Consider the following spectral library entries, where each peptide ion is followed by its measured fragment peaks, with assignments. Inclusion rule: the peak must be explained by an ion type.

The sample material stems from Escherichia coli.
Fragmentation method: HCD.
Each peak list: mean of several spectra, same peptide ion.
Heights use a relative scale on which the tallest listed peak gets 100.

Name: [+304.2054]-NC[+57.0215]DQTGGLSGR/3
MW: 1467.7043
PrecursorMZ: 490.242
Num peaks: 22
101.072 36 imm Q
133.044 43 imm C(cam)
158.093 39 y1-NH3
160.089 38 y3++
175.120 96 y1
215.116 9 y2-NH3
216.099 9 int. TGG
232.142 13 y2
302.148 19 y3-NH3
305.212 43 whole tag
319.174 47 y3
391.260 8 a1
419.255 100 b1
420.253 18 b1 isotope
432.259 17 y4
472.249 9 y5-NH3
546.304 86 y6
579.290 14 b2
647.350 47 y7
694.315 27 b3
758.385 18 y8-NH3
775.405 8 y8
Match probability: 99%

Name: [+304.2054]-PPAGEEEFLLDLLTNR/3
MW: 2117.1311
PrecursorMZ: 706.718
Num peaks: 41
101.072 15 int. AG-CO
102.056 76 imm E
129.065 6 int. AG
141.103 11 int. PA-CO
158.093 11 y1-NH3
159.078 5 int. GE-CO
169.098 4 int. PA
175.120 46 y1
187.072 16 int. GE
199.181 14 int. LL-CO
201.124 16 int. LD-CO
215.140 8 int. LT
216.099 6 int. TN
227.177 8 int. LL
229.119 22 int. LD
233.166 18 int. FL-CO
241.083 12 int. EE-H2O
259.094 38 int. EE
261.161 8 int. FL
272.137 16 y2-NH3
289.163 23 y2
305.211 53 whole tag
342.203 20 int. LLD
355.165 8 int. PAGE
373.184 15 y3-NH3
390.211 57 y3
402.264 17 b1
486.274 7 y4-NH3
503.296 54 y4
570.355 22 b3
616.382 85 y5
627.375 10 b4
731.409 100 y6
756.420 26 b5
844.493 92 y7
885.464 33 b6
957.575 33 y8
1014.505 88 b7
1104.642 19 y9
1161.575 42 b8
1274.668 8 b9
Match probability: 99%